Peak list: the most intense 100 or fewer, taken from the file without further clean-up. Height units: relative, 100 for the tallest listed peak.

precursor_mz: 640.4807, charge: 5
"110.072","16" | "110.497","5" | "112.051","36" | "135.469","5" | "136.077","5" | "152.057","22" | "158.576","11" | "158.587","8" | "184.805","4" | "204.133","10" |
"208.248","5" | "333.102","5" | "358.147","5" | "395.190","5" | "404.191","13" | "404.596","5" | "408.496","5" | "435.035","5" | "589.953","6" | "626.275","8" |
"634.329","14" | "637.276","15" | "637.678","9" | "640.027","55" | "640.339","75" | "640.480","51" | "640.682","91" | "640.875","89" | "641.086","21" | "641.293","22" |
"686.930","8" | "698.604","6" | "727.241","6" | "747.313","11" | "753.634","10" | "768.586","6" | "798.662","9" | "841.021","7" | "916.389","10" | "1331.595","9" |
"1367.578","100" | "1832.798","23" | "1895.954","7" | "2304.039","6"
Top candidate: LTNHSLYLYGHC[Carbamidomethyl]AEGDC[Carbamidomethyl]REDEHAHEGK
Certainty: 60%
Competing matches: other (confidence 40%)
Precursor neutral mass: 3197.367 Da
Ions assigned: 204.13 y(2)+, 404.19 y(7)++, 1367.58 y(11)+, 698.60 y(18)+++, 916.39 b(16)++, 841.02 b(21)+++, 158.58 y(3)-NH3++, 395.19 y(7)-H2O++, 640.48 prec^5, 358.15 int YGH, 110.07 Imm-H, 136.08 Imm-Y, 640.68 prec^5 isotope

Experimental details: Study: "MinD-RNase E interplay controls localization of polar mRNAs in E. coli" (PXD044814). Sample from Escherichia coli. Sample details: strain: chi1488 (minicell-producing); material: minicells (cell poles); extract: anti-GFP pull-down of MS2-GFP-bound RNA, on-bead tryptic digest. Proteolysis was carried out with trypsin. What were the spectra measured on? Q Exactive Plus. These are deconvoluted peaks, so an ion of higher charge, the precursor included, can appear at its 1+ m/z.